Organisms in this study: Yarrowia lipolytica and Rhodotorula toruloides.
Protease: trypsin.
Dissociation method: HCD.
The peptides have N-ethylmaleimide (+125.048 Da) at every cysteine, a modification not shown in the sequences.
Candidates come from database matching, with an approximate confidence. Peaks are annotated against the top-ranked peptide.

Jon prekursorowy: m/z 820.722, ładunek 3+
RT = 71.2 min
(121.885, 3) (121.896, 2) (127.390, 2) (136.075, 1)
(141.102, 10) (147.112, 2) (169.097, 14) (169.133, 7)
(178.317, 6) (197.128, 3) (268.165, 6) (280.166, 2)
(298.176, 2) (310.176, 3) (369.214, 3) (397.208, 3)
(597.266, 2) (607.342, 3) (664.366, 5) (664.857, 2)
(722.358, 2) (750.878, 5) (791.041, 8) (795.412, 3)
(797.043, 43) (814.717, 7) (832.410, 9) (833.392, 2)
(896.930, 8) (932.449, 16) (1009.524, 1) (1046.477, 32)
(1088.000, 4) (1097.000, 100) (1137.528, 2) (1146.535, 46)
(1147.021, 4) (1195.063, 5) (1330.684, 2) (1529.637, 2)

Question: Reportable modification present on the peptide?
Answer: The answer is no.

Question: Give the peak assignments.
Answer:
136.075,Y immonium
141.102,a2
147.112,y1
169.097,b2
169.133,int. PV-CO
197.128,int. PV
268.165,b3
280.166,int. PVT-H2O
298.176,int. PVT
310.176,y2
369.214,b4
397.208,y3
597.266,b5
607.342,y5
664.366,y6
664.857,y11++
750.878,y13++
795.412,y7
797.043,y20+++
814.717,precursor-H2O+++
832.410,y14++
896.930,y15++
932.449,y16++
1046.477,y17++
1088.000,y18-H2O++
1097.000,y18++
1137.528,y19-H2O++
1146.535,y19++
1195.063,y20++

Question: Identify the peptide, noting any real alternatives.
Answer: APVTCAEYGDRYTLMGPLSYK
ID confidence: 99%